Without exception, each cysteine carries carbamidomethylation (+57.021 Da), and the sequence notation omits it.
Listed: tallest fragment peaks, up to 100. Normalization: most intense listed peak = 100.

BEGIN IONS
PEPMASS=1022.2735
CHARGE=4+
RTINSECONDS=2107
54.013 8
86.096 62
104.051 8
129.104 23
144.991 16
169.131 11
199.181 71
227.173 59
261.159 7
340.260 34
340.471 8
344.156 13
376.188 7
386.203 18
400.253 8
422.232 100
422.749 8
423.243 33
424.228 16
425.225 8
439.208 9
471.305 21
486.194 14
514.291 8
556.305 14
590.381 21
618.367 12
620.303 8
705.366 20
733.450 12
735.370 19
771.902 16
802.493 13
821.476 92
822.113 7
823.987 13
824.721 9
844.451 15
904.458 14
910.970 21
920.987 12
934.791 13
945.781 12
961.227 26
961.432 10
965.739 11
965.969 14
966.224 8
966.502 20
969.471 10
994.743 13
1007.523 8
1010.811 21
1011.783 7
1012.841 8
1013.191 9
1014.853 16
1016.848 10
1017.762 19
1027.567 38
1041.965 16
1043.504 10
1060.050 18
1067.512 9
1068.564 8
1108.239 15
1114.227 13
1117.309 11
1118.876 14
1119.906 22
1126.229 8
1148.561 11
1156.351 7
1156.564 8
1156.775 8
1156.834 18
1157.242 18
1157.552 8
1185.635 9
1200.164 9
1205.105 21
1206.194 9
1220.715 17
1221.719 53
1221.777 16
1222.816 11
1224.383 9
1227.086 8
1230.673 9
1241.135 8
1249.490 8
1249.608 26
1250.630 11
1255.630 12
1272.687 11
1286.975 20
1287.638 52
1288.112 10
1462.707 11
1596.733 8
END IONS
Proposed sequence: ILLMFLDICTELSKLCQ(deam)HFEALHSGTPVTNNLLEK
Certainty: tentative
Next best: ILLMFLDICTELSKLCQHFEALHSGTPVTNNLLEK as its M+1 isotope (speculative)
Either deamidation, or the instrument picked a heavier isotope.
Protein match: Sperm acrosome associated 9 (SPACA9, F6V308) | Location: 65-99 | Species: Equus caballus | Observed mass: 4085.065 Da
Interpreted peaks (best match):
86.096	Imm-L/I
104.051	Imm-M
129.104	y(1)-18
199.181	a(2)
227.173	b(2)
340.260	b(3)
376.188	FLD internal
471.305	b(4)
514.291	y(9)(2+)
556.305	y(10)-17(2+)
618.367	b(5)
705.366	y(13)(2+)
1017.762	prec-18(4+)
1027.567	y(9)
1148.561	y(20)(2+)
1185.635	y(11)
1205.105	y(21)(2+)
1249.608	y(32)(3+)
1255.630	y(12)-17
1272.687	y(12)

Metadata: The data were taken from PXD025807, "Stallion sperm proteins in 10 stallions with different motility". Species: Equus caballus. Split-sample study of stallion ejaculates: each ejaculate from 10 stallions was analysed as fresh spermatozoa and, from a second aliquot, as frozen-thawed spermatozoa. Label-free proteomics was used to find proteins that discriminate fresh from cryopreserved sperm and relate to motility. The sample: material: spermatozoa; method: reversed-phase UHPLC, positive ESI, Q-TOF, auto MS/MS, label-free. Proteins were proteolysed with trypsin. Fragmentation used: CID.